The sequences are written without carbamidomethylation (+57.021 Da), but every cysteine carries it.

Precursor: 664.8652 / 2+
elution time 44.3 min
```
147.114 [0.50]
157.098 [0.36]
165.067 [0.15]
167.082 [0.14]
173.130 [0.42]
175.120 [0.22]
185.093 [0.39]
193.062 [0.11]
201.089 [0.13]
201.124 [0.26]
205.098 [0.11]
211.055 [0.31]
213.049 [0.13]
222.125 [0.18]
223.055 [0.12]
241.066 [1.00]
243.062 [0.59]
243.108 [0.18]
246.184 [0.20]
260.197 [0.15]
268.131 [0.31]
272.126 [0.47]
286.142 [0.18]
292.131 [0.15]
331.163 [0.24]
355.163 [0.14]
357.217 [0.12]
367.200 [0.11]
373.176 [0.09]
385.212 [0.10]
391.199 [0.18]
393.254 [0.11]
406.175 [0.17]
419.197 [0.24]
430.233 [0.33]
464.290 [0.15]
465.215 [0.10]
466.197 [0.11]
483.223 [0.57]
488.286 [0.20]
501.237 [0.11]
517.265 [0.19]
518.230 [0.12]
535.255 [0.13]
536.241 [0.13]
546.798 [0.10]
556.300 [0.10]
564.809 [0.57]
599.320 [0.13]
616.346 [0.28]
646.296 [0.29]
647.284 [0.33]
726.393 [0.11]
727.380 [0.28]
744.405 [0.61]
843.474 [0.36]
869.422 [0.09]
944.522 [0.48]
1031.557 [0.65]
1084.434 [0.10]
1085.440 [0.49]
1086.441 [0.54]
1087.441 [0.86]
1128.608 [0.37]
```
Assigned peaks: y1 147.114; a2 173.130; b2 201.124; y2 260.197; internal PST-18 268.131; internal SPS 272.126; internal PST 286.142; y3-17 357.217; b4-18 367.200; internal SPST 373.176; b4 385.212; y4 488.286; y10-17(2+) 556.300; y10(2+) 564.809; y5-17 599.320; y5 616.346; y6-17 727.380; y6 744.405; y7 843.474; y8 944.522; y9 1031.557; y10 1128.608
Putative IDs:
* ISPSTVQQNNIK | 99%
Modifications: none | Elemental formula: C56H97N17O20 | Theoretical neutral mass: 1327.7096 Da | Precursor error: +4.7 ppm | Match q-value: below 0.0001 | Organism: Bombyx mori | Measured neutral mass: 1327.716 Da | Stretches of unproven order: I1-S2

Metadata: Material from Bombyx mori was analysed. Digestion protease: trypsin. For these measurements the instrument was Orbitrap Exploris 480 and fragmentation was done by HCD.